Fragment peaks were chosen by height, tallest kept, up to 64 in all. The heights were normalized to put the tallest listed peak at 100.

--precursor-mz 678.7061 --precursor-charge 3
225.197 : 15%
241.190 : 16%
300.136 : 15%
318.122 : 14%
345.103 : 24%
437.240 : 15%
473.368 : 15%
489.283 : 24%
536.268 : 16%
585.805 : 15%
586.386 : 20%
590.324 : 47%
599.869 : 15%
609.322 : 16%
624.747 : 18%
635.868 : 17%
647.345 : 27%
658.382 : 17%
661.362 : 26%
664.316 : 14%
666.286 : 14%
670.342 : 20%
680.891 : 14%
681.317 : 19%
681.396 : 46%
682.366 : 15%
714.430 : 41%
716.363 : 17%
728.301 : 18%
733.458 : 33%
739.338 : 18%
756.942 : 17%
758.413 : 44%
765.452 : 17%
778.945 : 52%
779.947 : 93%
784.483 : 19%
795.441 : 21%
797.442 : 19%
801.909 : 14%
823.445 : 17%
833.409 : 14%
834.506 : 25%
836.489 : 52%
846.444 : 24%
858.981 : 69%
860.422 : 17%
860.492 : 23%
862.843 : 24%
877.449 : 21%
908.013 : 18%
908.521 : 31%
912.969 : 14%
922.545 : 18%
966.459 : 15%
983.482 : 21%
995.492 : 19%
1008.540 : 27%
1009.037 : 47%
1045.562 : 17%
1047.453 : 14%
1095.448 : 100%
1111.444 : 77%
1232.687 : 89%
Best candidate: MSVWGIKPDVSTFNVLIK [probable]
Mods: none; Formula: C95H152N22O25S; Calculated monoisotopic mass: 2033.1020 Da; Precursor error: -2.7 ppm; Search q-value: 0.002; Neutral mass: 2033.096 Da; Order taken from the database: M1-S2, W4-I6, P8-S11, N14-K18
What each peak is:
300.136,b3-H2O
586.386,y5
680.891,y12 2+
716.363,b13-NH3 2+
733.458,y6
756.942,y14-H2O 2+
834.506,y7
858.981,y15 2+
908.521,y16 2+
1232.687,y11

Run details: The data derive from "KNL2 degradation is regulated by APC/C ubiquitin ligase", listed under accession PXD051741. Organism(s): Arabidopsis thaliana. Sample details: extract: IgG bead affinity purification, in-gel tryptic digest. The proteins underwent trypsin digestion. The mass spectrometer used for acquisition was maXis.